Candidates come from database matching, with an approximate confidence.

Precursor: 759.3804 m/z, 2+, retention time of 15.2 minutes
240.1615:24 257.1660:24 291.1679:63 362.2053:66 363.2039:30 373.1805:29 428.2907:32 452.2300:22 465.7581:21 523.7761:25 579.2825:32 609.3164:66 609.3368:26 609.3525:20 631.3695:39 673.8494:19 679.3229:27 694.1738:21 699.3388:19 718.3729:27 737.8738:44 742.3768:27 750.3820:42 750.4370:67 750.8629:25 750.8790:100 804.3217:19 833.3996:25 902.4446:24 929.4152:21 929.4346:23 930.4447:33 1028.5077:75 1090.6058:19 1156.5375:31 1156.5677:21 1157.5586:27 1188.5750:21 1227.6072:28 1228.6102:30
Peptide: TAEQVRDEVQASGK
P(correct): 0.90
Modifications: none; Bond coverage: 6 of 13; Order not fixed by the main ion series: T1-R6, S12-K14
Annotation:
y(3)	291.17
y(4)	362.21
y(7)	718.37
y(8)	833.40
b(8)	929.43
b(9)	1028.51
b(10)	1156.57
b(11)	1227.61
prec-H2O++	750.38
prec-NH3++	750.86
b(11) iso1	1228.61

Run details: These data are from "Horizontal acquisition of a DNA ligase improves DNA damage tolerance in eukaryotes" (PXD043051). Source species: Adineta vaga. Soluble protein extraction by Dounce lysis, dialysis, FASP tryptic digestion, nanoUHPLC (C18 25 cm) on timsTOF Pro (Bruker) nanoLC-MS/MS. Conditions of this sample: material: whole animal soluble protein extract. Protease used: trypsin. Instrument of acquisition: timsTOF Pro.